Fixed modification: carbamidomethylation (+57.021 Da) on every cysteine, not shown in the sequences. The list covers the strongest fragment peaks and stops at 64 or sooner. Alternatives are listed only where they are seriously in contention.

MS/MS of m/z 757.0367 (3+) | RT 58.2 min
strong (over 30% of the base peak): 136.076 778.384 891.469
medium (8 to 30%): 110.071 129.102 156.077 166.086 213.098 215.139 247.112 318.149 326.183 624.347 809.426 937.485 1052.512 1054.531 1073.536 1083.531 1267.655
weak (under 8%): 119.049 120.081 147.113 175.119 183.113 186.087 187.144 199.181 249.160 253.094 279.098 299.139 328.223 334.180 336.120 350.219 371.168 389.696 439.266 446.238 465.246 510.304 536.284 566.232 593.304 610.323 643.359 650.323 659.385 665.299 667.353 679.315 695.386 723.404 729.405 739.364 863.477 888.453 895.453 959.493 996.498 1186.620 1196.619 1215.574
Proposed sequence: IVHDAGGQLYYDGANANAILGH
Assignment confidence: 99%
Modifications: none | Calculated mass: 2268.0923 Da | Intensity explained: 63% | Cleavages seen: 18 of 21 | Observed mass: 2268.088 Da
Labelled peaks:
immonium H 110.07
immonium Y 136.08
y1 156.08
internal GQ 186.09
y2 213.10
internal HD 253.09
internal YD 279.10
y3 326.18
internal YDG 336.12
b3 350.22
internal ANAN 371.17
b8^2 389.70
y4 439.27
b9^2 446.24
b4 465.25
y5 510.30
b5 536.28
b6 593.30
y6 624.35
b7 650.32
y7 695.39
b8 778.38
y8 809.43
a9 863.48
b9 891.47
y10 937.49
y11 1052.51
b10 1054.53
y12 1215.57

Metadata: The protease here was trypsin. The instrument in this experiment was Orbitrap Exploris 480; ions were fragmented by HCD.